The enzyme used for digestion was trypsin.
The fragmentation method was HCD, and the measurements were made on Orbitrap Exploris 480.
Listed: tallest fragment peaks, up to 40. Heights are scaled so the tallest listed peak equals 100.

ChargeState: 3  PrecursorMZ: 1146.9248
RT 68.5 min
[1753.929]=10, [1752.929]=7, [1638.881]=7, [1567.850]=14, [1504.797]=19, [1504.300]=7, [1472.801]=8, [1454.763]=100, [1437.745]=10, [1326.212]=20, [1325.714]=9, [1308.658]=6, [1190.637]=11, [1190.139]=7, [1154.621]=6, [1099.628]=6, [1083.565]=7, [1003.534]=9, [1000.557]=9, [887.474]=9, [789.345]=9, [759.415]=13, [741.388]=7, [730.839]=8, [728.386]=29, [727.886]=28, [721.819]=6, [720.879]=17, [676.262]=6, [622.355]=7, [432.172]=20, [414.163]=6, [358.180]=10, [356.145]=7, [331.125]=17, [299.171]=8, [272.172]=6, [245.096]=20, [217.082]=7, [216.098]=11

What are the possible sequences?
1) TNDTPM(+15.99)IGTLAGANSLLNALPEEVIQHTFNLK	confident, 99%

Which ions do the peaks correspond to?
216.10 b2; 217.08 int DT; 245.10 int PM(+15.99); 299.17 int LNA; 331.13 b3; 356.15 int PEE; 358.18 int PM(+15.99)I; 414.16 b4-18; 432.17 b4; 622.36 y5; 676.26 b6; 727.89 y12^2+; 728.39 y12^2+ isotope; 759.42 y6; 789.35 b7; 887.47 y7; 1000.56 y8; 1099.63 y9; 1154.62 y21^2+; 1190.14 y22^2+; 1190.64 y22^2+ isotope; 1325.71 y25^2+; 1326.21 y25^2+ isotope; 1437.75 y12-17; 1454.76 y12; 1504.30 y28^2+; 1504.80 y28^2+ isotope; 1567.85 y13; 1638.88 y14; 1752.93 y15; 1753.93 y15 isotope

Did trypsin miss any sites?
No missed cleavages.

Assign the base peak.
Ion y12 is the peak at m/z 1454.763: the last 12 residues (PEEVIQHTFNLK), charge 1+.